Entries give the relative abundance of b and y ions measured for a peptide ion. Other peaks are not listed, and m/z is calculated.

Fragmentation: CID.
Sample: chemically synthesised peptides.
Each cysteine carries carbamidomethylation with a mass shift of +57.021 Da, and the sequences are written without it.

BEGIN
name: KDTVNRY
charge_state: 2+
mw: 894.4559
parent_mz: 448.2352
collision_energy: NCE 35
182.0812=4.65 = y1
244.1292=9.30 = b2
357.6983=9.30 = b6++
452.2252=6.98 = y3
551.2936=13.95 = y4
652.3413=58.15 = y5
767.3682=100.00 = y6
END

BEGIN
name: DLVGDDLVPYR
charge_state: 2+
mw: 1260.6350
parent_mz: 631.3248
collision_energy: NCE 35
229.1183=6.00 = b2
328.1867=6.00 = b3
338.1823=1.00 = y2
385.2082=4.00 = b4
435.2350=100.00 = y3
439.2243=2.00 = y7++
467.7351=2.00 = y8++
500.2351=15.00 = b5
517.2693=36.01 = y9++
534.3035=21.00 = y4
573.8113=17.00 = y10++
615.2620=9.00 = b6
647.3875=4.00 = y5
728.3461=12.00 = b7
762.4145=5.00 = y6
827.4146=66.99 = b8
877.4414=4.00 = y7
934.4629=25.00 = y8
1033.5312=6.00 = y9
1087.5306=2.00 = b10
END

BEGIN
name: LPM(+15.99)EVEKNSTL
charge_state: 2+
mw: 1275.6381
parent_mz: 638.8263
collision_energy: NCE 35
211.1441=2.00 = b2
233.1496=5.00 = y2
358.1795=2.00 = b3
395.7189=2.00 = y7++
434.2245=2.00 = y4
460.2402=1.00 = y8++
479.2391=2.00 = b8++
487.2221=8.00 = b4
522.7551=5.00 = b9++
533.7579=16.00 = y9++
562.3195=13.00 = y5
573.2790=14.00 = b10++
582.2843=100.00 = y10++
586.2905=17.00 = b5
691.3621=23.00 = y6
715.3331=21.00 = b6
790.4305=13.00 = y7
843.4280=6.00 = b7
919.4731=11.00 = y8
957.4710=4.00 = b8
1044.5031=8.00 = b9
1066.5085=11.00 = y9
1145.5507=2.00 = b10
1163.5613=1.00 = y10
END

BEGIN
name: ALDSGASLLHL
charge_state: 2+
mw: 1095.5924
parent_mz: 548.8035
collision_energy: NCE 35
185.1284=24.00 = b2
269.1608=16.00 = y2
300.1554=20.00 = b3
382.2449=21.34 = y3
387.1874=18.66 = b4
399.2294=1.33 = y8++
444.2089=12.00 = b5
456.7429=14.66 = y9++
483.2562=64.01 = b10++
495.3289=22.67 = y4
513.2849=10.67 = y10++
515.2460=25.34 = b6
582.3610=45.34 = y5
602.2780=9.33 = b7
653.3981=28.00 = y6
710.4196=42.68 = y7
715.3621=12.00 = b8
797.4516=37.33 = y8
828.4462=14.66 = b9
912.4785=100.00 = y9
965.5051=8.00 = b10
END

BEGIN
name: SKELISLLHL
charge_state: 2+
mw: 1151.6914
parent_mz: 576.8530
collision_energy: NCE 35
216.1343=20.00 = b2
269.1608=25.00 = y2
286.1761=2.00 = b5++
291.6841=2.00 = y5++
329.6921=4.00 = b6++
345.1768=17.00 = b3
348.2262=2.00 = y6++
382.2449=14.00 = y3
404.7682=3.00 = y7++
442.7762=2.00 = b8++
458.2609=22.00 = b4
469.2895=4.00 = y8++
495.3289=12.00 = y4
511.3057=100.00 = b9++
533.3370=13.00 = y9++
571.3450=14.00 = b5
582.3610=22.00 = y5
658.3770=7.00 = b6
695.4450=45.00 = y6
771.4611=12.00 = b7
808.5291=39.99 = y7
884.5452=18.99 = b8
937.5717=62.99 = y8
1021.6041=4.00 = b9
END

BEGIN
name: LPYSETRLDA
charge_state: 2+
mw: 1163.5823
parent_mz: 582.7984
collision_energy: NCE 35
211.1441=4.00 = b2
352.6823=4.00 = y6++
374.2074=5.00 = b3
424.2191=11.00 = b7++
461.2395=7.00 = b4
474.2671=4.00 = y4
477.7300=7.00 = y8++
526.2563=100.00 = y9++
538.2745=4.00 = b9++
575.3148=11.00 = y5
590.2820=2.00 = b5
691.3297=2.00 = b6
704.3574=10.00 = y6
791.3893=29.00 = y7
847.4308=1.00 = b7
954.4527=31.01 = y8
1051.5055=5.00 = y9
END

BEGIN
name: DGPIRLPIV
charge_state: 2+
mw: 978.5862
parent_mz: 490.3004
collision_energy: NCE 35
231.1703=1.00 = y2
270.1085=3.00 = b3
326.6925=2.00 = b6++
328.2231=29.00 = y3
355.7498=7.00 = y6++
375.2189=52.98 = b7++
383.1925=6.00 = b4
404.2762=39.99 = y7++
431.7609=100.00 = b8++
432.7869=42.99 = y8++
441.3072=26.00 = y4
539.2936=24.00 = b5
597.4083=18.99 = y5
652.3777=43.99 = b6
710.4923=3.00 = y6
749.4304=2.00 = b7
807.5451=2.00 = y7
862.5145=36.01 = b8
864.5665=1.00 = y8
END

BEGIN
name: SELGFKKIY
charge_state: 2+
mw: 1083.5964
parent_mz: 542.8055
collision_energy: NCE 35
182.0812=13.00 = y1
217.0819=25.00 = b2
276.1812=1.00 = y4++
295.1652=11.00 = y2
330.1660=7.00 = b3
349.7154=2.00 = y5++
378.2262=3.00 = y6++
387.1874=4.00 = b4
423.2602=8.00 = y3
434.7682=100.00 = y7++
452.2686=64.01 = b8++
499.2895=4.00 = y8++
534.2559=18.99 = b5
551.3552=5.00 = y4
662.3508=2.00 = b6
698.4236=5.00 = y5
755.4450=27.00 = y6
790.4457=26.00 = b7
868.5291=16.00 = y7
903.5298=25.00 = b8
END